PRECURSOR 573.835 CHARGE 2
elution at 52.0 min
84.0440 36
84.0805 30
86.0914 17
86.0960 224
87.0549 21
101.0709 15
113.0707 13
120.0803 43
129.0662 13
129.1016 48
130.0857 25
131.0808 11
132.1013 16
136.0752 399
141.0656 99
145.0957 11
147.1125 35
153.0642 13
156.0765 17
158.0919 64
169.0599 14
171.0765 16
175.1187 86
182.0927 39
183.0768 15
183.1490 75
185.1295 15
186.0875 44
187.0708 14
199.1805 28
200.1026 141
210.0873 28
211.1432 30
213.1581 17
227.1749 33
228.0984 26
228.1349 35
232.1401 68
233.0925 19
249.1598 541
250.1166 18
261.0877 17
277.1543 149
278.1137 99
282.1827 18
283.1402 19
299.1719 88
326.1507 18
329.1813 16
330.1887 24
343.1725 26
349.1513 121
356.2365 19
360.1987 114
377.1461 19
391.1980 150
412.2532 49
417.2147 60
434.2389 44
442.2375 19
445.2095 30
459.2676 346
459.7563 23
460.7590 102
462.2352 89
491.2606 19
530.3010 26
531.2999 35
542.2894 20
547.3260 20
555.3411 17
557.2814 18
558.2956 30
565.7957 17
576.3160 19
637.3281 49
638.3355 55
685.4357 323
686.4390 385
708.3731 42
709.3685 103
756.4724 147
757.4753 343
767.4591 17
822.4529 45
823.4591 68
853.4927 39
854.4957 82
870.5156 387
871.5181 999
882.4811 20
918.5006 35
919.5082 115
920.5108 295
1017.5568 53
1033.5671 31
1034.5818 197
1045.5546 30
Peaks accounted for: {"y1": 175.1187, "y2": 232.1401, "y3": 360.1987, "y4": 459.2676, "y6": 685.4357, "y7": 756.4724, "y8": 870.5156, "b2": 277.1543, "b3": 391.1980, "b4": 462.2352, "y1-17": 158.0919, "y3-17": 343.1725, "y4-17": 442.2375, "y8-17": 853.4927, "b4-17": 445.2095, "b5-17": 558.2956, "a2": 249.1598, "a4": 434.2389, "int NAL": 299.1719, "int YNA": 349.1513, "int NALI": 412.2532, "imm(Q-17)": 84.0440, "imm(L/I)": 86.0960, "imm(N)": 87.0549, "imm(Q)": 101.0709, "imm(Y)": 136.0752}
Proposed peptides:
#1 IYNALIVQGR 99%
PTMs: none
Calculated monoisotopic mass: 1145.6557 Da
Backbone bonds with an ion: 7 of 9
Cleavage: one end was not made by the enzyme
Residues the ladder does not order: I1-Y2

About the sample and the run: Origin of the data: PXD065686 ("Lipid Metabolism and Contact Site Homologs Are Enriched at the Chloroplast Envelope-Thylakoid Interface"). Taxon: Lathyrus oleraceus. Experimental condition: material: chloroplast membrane fraction; extract: sucrose gradient membrane fraction, in-gel tryptic digest. Protease used: trypsin. Measured on Orbitrap Eclipse.